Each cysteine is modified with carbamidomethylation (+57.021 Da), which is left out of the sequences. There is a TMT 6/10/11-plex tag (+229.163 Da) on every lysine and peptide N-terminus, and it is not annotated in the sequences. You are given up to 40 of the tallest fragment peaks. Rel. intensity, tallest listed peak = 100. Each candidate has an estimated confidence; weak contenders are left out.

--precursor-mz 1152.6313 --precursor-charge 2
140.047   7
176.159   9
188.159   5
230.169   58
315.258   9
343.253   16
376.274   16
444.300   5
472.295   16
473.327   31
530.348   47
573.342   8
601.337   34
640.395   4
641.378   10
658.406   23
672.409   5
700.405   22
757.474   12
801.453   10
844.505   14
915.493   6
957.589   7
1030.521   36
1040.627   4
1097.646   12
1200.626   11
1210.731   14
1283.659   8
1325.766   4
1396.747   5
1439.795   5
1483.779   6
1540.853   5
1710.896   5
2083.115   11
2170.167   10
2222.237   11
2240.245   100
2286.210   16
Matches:
- LEEVTNDLGM[+15.9949]LSVQGPK | 0.99
Mods: oxidation on M10 | Molecular formula: C94[13C]8H172N22[15N]2O33S | Theoretical neutral mass: 2303.2448 Da | Error: +1.4 ppm | Share of listed intensity explained: 73% | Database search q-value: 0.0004 | Protein's organism: Nematostella vectensis | Precursor neutral mass: 2303.248 Da
Fragment ions: y1 at 376.274; y2 at 473.327; y3 at 530.348; y4 at 658.406; y5 at 757.474; y6 at 844.505; y7 at 957.589; b1 at 343.253; b2 at 472.295; b3 at 601.337; b4 at 700.405; b5 at 801.453; b6 at 915.493; b7 at 1030.521; b9 at 1200.626; y4-H2O at 640.395; y4-NH3 at 641.378; y8-CH4SO at 1040.627; y9-CH4SO at 1097.646; y10-CH4SO at 1210.731; y12-CH4SO at 1439.795; y13-CH4SO at 1540.853; b10-CH4SO at 1283.659; b11-CH4SO at 1396.747; b12-CH4SO at 1483.779; b14-CH4SO at 1710.896; a1 at 315.258; a2 at 444.300; a3 at 573.342; a4 at 672.409; tag ion at 230.169

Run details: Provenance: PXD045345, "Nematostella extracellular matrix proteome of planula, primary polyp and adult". The sample under study is from Nematostella vectensis. Sample details: material: decellularized mesoglea (extracellular matrix). Protease for the digest: trypsin. The measurements were made on Q Exactive.